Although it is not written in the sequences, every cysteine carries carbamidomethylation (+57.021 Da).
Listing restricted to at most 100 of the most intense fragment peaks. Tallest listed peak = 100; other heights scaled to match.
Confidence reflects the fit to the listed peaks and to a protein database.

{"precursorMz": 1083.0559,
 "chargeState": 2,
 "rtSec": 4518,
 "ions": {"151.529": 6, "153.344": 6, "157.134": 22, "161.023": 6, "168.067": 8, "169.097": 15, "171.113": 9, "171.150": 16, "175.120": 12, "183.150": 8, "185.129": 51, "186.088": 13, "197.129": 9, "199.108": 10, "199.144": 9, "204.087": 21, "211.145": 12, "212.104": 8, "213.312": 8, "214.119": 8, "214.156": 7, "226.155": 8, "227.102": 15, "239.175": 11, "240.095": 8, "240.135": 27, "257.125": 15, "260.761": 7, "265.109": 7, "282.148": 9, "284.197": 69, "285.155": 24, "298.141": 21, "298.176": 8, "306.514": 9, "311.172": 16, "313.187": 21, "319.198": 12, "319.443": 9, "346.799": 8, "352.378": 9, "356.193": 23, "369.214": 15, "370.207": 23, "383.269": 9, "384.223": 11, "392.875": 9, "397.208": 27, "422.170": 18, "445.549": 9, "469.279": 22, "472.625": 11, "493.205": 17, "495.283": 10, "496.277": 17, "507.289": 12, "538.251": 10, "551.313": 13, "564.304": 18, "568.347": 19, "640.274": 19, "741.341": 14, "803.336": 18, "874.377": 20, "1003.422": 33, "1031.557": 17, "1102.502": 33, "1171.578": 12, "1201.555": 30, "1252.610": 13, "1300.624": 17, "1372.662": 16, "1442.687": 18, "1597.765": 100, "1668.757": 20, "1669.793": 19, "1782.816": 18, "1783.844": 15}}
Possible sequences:
  AIVVNAPEAVVVEAYFACDK [confident]
Modifications: only the fixed ones
Chemical formula: C98H153N23O30S
Calculated mass: 2164.0874 Da
Intensity explained: 48%
Neutral mass: 2164.097 Da
Peak labels: 422.170 = y3 | 493.205 = y4 | 640.274 = y5 | 803.336 = y6 | 874.377 = y7 | 1003.422 = y8 | 1102.502 = y9 | 1201.555 = y10 | 1300.624 = y11 | 1597.765 = y14 | 1782.816 = y16 | 185.129 = b2 | 284.197 = b3 | 383.269 = b4 | 568.347 = b6 | 551.313 = b6-NH3 | 157.134 = a2 | 285.155 = internal VNA | 298.141 = internal APE | 313.187 = internal VVN | 384.223 = internal VVNA | 397.208 = internal PEAV | 496.277 = internal PEAVV

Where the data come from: The runs appear to be proteomic (1 µg total) injections of what may be sand samples, possibly extracted with acetic acid. They fall into two groups (e1 and e2) with three runs each. Proteins were digested with trypsin. Frag. method: HCD.